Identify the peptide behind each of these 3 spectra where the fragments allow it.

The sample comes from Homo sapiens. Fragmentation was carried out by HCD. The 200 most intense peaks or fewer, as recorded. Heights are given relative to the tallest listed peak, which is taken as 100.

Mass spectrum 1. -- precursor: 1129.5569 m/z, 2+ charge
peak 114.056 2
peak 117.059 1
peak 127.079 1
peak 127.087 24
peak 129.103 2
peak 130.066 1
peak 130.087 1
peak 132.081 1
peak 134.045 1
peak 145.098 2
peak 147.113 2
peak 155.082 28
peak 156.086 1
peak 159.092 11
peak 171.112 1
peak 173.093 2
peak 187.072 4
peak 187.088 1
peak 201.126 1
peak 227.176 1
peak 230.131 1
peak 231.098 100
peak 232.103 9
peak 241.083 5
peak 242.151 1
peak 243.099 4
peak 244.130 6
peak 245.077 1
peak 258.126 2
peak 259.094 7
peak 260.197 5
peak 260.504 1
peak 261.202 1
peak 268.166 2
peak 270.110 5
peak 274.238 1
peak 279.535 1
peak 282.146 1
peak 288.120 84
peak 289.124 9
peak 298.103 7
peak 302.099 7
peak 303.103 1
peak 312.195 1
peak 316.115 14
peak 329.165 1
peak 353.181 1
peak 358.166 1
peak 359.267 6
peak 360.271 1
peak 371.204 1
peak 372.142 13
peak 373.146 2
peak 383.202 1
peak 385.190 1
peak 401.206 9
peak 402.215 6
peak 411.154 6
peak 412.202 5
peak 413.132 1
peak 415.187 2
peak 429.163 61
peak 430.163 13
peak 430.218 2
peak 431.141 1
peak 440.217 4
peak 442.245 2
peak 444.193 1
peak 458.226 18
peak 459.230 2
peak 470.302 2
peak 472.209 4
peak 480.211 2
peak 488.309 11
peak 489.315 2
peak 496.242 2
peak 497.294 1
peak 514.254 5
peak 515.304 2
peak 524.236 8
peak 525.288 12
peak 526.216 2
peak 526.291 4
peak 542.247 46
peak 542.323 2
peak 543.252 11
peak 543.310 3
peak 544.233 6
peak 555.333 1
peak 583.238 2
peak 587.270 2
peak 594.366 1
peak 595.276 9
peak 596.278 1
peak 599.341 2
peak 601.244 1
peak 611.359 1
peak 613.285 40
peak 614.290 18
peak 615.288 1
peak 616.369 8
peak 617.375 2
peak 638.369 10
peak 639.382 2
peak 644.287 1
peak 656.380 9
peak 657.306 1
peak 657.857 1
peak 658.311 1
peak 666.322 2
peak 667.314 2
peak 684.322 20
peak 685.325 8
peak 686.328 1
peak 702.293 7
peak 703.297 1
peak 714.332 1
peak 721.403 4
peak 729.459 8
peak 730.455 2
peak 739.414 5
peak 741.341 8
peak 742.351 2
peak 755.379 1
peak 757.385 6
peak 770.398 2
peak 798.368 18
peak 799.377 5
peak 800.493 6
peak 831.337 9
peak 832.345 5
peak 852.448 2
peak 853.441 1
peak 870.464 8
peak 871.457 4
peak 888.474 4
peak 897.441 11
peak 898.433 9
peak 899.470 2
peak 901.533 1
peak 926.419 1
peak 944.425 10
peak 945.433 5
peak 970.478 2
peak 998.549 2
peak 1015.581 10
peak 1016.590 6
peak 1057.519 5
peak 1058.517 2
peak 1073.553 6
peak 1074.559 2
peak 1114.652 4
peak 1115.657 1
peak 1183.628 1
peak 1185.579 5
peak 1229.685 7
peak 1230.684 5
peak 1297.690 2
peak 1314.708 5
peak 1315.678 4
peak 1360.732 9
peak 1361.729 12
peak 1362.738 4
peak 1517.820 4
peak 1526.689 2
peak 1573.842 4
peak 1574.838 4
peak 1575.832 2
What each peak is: y1 = 134.045; y2 = 231.098; y3 = 288.120; y4 = 401.206; y5 = 458.226; y6 = 587.270; y7 = 702.293; y8 = 831.337; y9 = 944.425; y10 = 1057.519; y11 = 1185.579; b2 = 173.093; b3 = 244.130; b6 = 656.380; b8 = 888.474; b10 = 1073.553; b12 = 1314.708; y3-18 = 270.110; y5-18 = 440.217; y9-18 = 926.419; b2-18 = 155.082; b4-18 = 412.202; b5-18 = 525.288; b6-18 = 638.369; b7-18 = 739.414; b8-18 = 870.464; a2 = 145.098; internal-GL = 171.112; internal-EG = 187.072; internal-LL = 227.176; internal-AW-28 = 230.131; internal-QL = 242.151; internal-ED = 245.077; internal-AW = 258.126; internal-LGP = 268.166; internal-DEG = 302.099; internal-AAW = 329.165; internal-DEGL = 415.187; internal-EDEG = 431.141; internal-AAWL = 442.245; W immonium = 159.092; b2-18 M+1 = 156.086; y2 M+1 = 232.103; y3 M+1 = 289.124; internal-DEG M+1 = 303.103; y5 M+1 = 459.230; b5-18 M+1 = 526.291; y7 M+1 = 703.297; y8 M+1 = 832.345; y9 M+1 = 945.433; y10 M+1 = 1058.517; b10 M+1 = 1074.559
First choice: TAAWLLTMNAQLLEDEGLGPD - 99%
Mods: none

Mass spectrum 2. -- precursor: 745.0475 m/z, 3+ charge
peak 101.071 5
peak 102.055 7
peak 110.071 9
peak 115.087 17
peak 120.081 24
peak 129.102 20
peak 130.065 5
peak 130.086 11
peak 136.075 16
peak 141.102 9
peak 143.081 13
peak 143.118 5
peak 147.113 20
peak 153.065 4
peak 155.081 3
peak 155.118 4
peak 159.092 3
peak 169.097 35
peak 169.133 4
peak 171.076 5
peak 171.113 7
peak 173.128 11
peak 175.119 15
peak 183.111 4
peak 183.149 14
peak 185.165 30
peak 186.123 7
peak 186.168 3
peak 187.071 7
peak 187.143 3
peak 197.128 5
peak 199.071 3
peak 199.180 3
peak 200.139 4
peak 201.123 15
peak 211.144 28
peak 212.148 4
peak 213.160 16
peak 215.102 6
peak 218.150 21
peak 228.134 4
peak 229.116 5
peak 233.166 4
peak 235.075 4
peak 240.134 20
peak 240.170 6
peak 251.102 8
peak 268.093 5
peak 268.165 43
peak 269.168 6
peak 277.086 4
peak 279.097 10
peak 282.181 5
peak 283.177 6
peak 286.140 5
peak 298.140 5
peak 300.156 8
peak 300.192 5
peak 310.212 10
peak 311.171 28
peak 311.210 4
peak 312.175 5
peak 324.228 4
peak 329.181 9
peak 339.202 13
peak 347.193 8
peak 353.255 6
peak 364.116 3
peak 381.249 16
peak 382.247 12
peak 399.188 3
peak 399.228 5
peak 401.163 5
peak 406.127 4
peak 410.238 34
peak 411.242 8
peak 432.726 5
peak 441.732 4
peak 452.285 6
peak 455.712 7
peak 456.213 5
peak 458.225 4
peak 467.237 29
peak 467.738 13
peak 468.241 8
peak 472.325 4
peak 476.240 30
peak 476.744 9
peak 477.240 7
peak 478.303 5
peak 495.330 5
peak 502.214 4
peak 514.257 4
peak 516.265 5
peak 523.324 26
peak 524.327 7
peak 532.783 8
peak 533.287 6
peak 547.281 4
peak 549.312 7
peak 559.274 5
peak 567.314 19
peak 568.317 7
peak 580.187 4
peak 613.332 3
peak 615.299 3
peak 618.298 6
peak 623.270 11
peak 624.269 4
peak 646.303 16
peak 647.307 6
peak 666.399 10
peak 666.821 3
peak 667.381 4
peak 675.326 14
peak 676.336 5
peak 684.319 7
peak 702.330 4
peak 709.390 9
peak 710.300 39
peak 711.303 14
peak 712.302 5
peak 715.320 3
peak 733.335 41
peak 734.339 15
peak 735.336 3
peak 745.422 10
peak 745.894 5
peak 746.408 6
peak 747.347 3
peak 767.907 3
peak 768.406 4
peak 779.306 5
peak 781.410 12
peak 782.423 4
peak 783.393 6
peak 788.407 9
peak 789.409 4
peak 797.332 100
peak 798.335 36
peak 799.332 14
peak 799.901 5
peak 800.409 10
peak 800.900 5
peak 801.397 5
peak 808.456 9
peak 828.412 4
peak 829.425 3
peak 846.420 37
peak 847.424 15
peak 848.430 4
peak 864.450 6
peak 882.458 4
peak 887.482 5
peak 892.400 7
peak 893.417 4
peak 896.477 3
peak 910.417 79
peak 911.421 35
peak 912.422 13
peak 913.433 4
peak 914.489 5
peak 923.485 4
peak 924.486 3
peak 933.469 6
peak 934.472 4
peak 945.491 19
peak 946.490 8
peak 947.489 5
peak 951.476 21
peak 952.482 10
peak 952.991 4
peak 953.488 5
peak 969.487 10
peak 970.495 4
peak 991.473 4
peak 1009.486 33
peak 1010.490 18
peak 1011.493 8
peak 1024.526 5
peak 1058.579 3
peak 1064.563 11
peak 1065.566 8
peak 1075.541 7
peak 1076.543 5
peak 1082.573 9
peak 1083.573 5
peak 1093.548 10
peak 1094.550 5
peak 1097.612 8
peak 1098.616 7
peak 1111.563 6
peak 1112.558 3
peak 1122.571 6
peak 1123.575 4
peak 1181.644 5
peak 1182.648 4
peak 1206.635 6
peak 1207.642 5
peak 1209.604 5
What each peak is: y1 = 147.113; y2 = 218.150; y3 = 347.193; y4 = 476.240; y5 = 623.270; y6 = 710.300; y7 = 797.332; y8 = 910.417; y8^2 = 455.712; y9 = 1009.486; y10 = 1122.571; y11 = 1209.604; b2 = 143.081; b3 = 240.134; b4 = 311.171; b5 = 410.238; b6 = 523.324; b8 = 709.390; b9 = 808.456; b10 = 923.485; b11 = 1024.526; b12 = 1111.563; y1-18 = 129.102; y1-17 = 130.086; y2-18 = 200.139; y2-17 = 201.123; y3-18 = 329.181; y4-18 = 458.225; y5-64 = 559.274; y6-64 = 646.303; y7-64 = 733.335; y8-64 = 846.420; y8-18 = 892.400; y9-64 = 945.491; y9-18 = 991.473; y10-64 = 1058.579; b12-18 = 1093.548; b13-18 = 1206.635; a2 = 115.087; a4 = 283.177; a5 = 382.247; a6 = 495.330; a12 = 1083.573; internal-AP-28 = 141.102; internal-AV-28 = 143.118; internal-AP = 169.097; internal-AV = 171.113; internal-VL-28 = 185.165; internal-GE = 187.071; internal-VL = 213.160; internal-VD = 215.102; internal-EV = 229.116; internal-SM(ox) = 235.075; internal-PAV = 268.165; internal-M(ox)E = 277.086; internal-SLV-18 = 282.181; internal-GEV = 286.140; internal-LGE = 300.156; internal-SLV = 300.192; internal-APAV = 339.202; internal-SM(ox)E = 364.116; internal-PAVL = 381.249; internal-GEVD = 401.163; internal-M(ox)EE = 406.127; internal-PAVLGE = 567.314; E immonium = 102.055; internal-VL-28 M+1 = 186.168; internal-PAV M+1 = 269.168; b4 M+1 = 312.175; b5 M+1 = 411.242; y8^2 M+1 = 456.213; y4 M+1 = 477.240; b6 M+1 = 524.327; internal-PAVLGE M+1 = 568.317; y5 M+1 = 624.269; y6-64 M+1 = 647.307; y6 M+1 = 711.303; y6 M+2 = 712.302; y7-64 M+1 = 734.339; y7-64 M+2 = 735.336; y7 M+1 = 798.335; y7 M+2 = 799.332; y8-64 M+1 = 847.424; y8-64 M+2 = 848.430; y8 M+1 = 911.421; y8 M+2 = 912.422; y8 M+3 = 913.433; b10 M+1 = 924.486; y9-64 M+1 = 946.490; y9-64 M+2 = 947.489; y9 M+1 = 1010.490; y9 M+2 = 1011.493; b12-18 M+1 = 1094.550; b12 M+1 = 1112.558; y10 M+1 = 1123.575; b13-18 M+1 = 1207.642
First choice: AAPAVLGEVDTSLVLSSM(ox)EEAK - 99%
Mods: oxidation on M18

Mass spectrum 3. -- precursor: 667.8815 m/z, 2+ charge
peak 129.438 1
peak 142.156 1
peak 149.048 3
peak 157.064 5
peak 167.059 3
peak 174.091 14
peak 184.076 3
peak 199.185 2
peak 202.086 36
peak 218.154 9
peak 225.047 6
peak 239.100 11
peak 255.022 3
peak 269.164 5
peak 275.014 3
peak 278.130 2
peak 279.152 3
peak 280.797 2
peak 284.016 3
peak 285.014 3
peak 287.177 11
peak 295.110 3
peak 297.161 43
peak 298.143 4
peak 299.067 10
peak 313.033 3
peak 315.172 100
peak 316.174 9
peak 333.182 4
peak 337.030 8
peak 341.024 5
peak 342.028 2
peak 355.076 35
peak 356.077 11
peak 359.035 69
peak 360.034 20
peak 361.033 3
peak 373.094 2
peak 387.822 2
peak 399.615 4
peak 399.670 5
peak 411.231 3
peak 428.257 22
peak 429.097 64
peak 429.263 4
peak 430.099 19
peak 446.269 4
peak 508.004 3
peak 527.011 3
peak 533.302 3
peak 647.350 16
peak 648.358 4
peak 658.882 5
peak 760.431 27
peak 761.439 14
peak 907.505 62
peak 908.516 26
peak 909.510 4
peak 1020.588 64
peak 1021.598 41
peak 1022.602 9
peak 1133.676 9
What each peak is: y3 = 446.269; y4 = 533.302; prec-18^2 = 658.882
First choice: (carb)-DRIFKVSIKW - 40%